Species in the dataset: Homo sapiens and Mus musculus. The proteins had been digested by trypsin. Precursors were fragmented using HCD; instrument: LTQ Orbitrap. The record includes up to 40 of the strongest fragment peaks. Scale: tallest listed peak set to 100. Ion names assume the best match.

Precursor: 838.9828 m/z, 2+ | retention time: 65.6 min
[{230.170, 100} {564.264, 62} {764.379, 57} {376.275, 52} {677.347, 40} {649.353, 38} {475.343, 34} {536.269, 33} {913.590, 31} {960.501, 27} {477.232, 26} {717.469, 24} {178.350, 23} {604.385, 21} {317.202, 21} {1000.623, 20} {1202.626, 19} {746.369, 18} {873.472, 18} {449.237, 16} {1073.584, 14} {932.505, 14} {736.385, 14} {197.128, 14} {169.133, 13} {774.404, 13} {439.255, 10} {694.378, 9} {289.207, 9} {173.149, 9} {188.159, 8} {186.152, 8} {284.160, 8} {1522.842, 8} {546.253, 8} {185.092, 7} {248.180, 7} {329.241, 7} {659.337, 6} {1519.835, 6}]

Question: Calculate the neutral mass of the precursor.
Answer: Neutral mass = 2 × (m/z − 1.00728) = 1675.951 Da.

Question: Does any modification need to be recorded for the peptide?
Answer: Reportable modification: yes; a TMT 6/10/11-plex tag on the N-terminus, carbamidomethylation on C2 and a TMT 6/10/11-plex tag on K11.

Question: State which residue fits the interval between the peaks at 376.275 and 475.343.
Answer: Here the gap is 99.068, a match for valine (V) with its residue mass of 99.068.

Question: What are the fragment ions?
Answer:
m/z 169.133: int. PV-CO
m/z 185.092: int. SP
m/z 197.128: int. PV
m/z 230.170: tag ion
m/z 284.160: int. SPV
m/z 289.207: a1
m/z 317.202: b1
m/z 376.275: y1
m/z 439.255: int. PVLE
m/z 449.237: a2
m/z 475.343: y2
m/z 477.232: b2
m/z 536.269: a3
m/z 546.253: b3-H2O
m/z 564.264: b3
m/z 604.385: y3
m/z 649.353: a4
m/z 659.337: b4-H2O
m/z 677.347: b4
m/z 717.469: y4
m/z 736.385: a5
m/z 746.369: b5-H2O
m/z 764.379: b5
m/z 913.590: y6
m/z 932.505: a7
m/z 960.501: b7
m/z 1000.623: y7
m/z 1073.584: b8
m/z 1202.626: b9

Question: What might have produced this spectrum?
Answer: [TMT6plex]-SC[Carbamidomethyl]SISPVLEVK[TMT6plex] (99%)

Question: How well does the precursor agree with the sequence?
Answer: The error is -4.4 ppm relative to the theoretical m/z of 838.9865.

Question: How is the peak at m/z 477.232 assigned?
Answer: At m/z 477.232 the ion is b2, which denotes the first 2 residues (SC), charge 1+.